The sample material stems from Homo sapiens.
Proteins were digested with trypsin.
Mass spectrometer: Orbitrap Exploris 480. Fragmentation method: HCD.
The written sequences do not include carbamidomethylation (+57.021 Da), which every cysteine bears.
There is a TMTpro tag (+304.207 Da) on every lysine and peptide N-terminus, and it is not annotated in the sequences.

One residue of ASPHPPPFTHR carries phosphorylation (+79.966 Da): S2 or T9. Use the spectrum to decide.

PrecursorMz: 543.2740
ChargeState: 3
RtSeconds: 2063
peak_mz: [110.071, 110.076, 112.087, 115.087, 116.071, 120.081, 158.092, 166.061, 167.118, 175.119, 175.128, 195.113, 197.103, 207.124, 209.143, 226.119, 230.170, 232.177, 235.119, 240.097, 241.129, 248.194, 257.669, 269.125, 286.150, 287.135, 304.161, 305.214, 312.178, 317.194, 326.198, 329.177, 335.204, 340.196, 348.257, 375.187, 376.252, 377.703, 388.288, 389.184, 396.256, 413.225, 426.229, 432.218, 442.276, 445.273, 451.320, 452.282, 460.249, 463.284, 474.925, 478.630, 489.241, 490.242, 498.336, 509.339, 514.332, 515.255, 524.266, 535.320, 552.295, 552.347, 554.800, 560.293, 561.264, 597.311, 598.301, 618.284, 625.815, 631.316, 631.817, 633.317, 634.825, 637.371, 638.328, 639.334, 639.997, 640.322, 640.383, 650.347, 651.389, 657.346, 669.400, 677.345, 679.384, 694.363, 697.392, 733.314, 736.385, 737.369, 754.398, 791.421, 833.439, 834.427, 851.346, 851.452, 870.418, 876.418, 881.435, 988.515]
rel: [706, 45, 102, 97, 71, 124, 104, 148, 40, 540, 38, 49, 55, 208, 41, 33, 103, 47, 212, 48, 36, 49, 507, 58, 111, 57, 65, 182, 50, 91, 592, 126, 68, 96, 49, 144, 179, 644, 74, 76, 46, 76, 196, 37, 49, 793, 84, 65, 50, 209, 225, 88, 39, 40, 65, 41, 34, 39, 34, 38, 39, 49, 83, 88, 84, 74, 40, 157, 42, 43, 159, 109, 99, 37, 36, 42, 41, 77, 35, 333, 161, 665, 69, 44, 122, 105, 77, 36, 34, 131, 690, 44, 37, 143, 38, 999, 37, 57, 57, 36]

A modification at S2 accounts for y5 at 657.346, y6 at 754.398 and y7 at 851.452, whereas one at T9 does not. Site = S2; peptide = AS[Phospho]PHPPPFTHR.

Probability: 99%
Assigned peaks: 110.071 is immonium H, 112.087 is immonium R-NH3, 120.081 is immonium F, 158.092 is y1-NH3, 167.118 is internal PP-CO, 175.119 is y1, 195.113 is internal PP, 207.124 is internal PH-CO, 235.119 is internal PH, 305.214 is cleaved tag, 312.178 is y2, 329.177 is y5²⁺, 340.196 is b4-H3PO4²⁺, 348.257 is a1, 376.252 is b1, 377.703 is y6²⁺, 389.184 is b4²⁺, 413.225 is y3, 426.229 is y7²⁺, 445.273 is b2-H3PO4, 515.255 is a2, 560.293 is y4, 639.334 is y5-H2O, 640.322 is y5-NH3, 657.346 is y5, 677.345 is internal PPPFTH, 679.384 is b4-H3PO4, 736.385 is y6-H2O, 737.369 is y6-NH3, 754.398 is y6, 833.439 is y7-H2O, 834.427 is y7-NH3, 851.452 is y7, 988.515 is y8